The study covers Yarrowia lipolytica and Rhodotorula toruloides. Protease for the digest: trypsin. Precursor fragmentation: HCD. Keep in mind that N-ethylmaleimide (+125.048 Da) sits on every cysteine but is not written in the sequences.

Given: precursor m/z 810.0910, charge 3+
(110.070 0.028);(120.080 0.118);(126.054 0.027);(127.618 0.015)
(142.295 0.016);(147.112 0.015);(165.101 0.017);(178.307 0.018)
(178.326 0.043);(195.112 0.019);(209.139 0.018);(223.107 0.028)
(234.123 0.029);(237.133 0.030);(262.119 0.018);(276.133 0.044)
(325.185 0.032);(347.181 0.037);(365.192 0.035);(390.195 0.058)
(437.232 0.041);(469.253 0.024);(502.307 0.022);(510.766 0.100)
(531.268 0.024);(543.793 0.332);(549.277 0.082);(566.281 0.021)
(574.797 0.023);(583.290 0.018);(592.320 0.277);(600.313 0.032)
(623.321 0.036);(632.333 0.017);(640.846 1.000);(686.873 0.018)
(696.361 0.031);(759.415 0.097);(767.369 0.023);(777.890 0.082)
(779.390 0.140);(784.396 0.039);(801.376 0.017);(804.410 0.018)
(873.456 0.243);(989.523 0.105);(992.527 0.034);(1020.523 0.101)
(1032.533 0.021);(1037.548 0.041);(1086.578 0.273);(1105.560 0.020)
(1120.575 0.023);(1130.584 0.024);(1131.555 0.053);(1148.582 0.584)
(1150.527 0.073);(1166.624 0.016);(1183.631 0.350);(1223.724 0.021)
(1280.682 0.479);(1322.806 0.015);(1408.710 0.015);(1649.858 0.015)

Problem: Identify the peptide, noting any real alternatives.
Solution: HVQPSPLNFQPPPPIPQNAHGR
Reliability: 99%

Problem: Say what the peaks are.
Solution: {"immonium H": 110.070, "immonium F": 120.080, "internal PP": 195.112, "a2": 209.139, "internal NF-CO": 234.123, "b2": 237.133, "internal NF": 262.119, "internal FQ": 276.133, "internal VQP": 325.185, "b3-H2O": 347.181, "b3": 365.192, "y7^2": 390.195, "b8^2": 437.232, "b9^2": 510.766, "b5-H2O": 531.268, "y10^2": 543.793, "b5": 549.277, "b10-NH3^2": 566.281, "b10^2": 574.797, "y11^2": 592.320, "internal PLNFQ": 600.313, "b11^2": 623.321, "y12-NH3^2": 632.333, "y12^2": 640.846, "y13-NH3^2": 696.361, "b7": 759.415, "y7": 779.390, "precursor-NH3^3": 804.410, "b8": 873.456, "y9": 989.523, "a9": 992.527, "b9": 1020.523, "y19^2": 1032.533, "y10": 1086.578, "b10-NH3": 1131.555, "b10": 1148.582, "y11": 1183.631, "y12": 1280.682}

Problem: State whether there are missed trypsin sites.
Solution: There are none.

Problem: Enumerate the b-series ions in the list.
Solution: b2, b3, b5, b7, b8, b9, b10 and b11.